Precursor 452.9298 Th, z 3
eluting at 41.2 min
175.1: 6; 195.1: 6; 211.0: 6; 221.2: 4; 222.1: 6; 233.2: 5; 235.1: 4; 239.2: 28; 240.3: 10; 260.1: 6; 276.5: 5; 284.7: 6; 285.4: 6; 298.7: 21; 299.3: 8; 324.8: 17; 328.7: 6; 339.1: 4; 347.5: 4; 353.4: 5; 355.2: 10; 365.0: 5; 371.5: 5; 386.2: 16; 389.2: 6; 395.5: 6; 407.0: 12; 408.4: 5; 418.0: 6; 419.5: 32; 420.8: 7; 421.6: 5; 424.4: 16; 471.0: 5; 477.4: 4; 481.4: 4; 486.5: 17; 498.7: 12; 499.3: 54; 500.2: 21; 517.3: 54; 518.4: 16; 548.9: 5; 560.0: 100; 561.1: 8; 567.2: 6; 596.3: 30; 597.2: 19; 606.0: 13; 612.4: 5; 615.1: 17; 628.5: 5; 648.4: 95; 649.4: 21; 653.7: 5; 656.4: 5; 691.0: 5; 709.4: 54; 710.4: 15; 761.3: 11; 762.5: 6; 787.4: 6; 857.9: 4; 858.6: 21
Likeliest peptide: THFLPLMEKLK (prob. 99%)
PTMs: none | Theoretical neutral mass: 1355.7635 Da | Matched intensity: 68% | Backbone bonds with an ion: 8 of 10 | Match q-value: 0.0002 | Protein: Ryanodine receptor 2 (Ryr2, E9Q401) | Residues: 3316-3326 | Protein's organism: Mus musculus | Order not shown by the fragments: E8-L10
Annotation: 221.2 is b2-H2O, 239.2 is b2, 298.7 is b5++, 324.8 is y5++ or y8+++, 355.2 is b6++, 386.2 is b3, 419.5 is y10+++, 486.5 is y8++, 499.3 is b4, 500.2 is b4 isotope, 517.3 is y4, 518.4 is y4 isotope, 560.0 is y9++, 596.3 is b5, 606.0 is b10++, 628.5 is y10++, 648.4 is y5, 649.4 is y5 isotope, 709.4 is b6, 710.4 is b6 isotope, 858.6 is y7

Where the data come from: The sample derives from Mus musculus. Protease used: trypsin. The spectra come from LTQ Orbitrap Discovery, and fragmentation was by CID. Fragment tolerance: 0.5 m/z.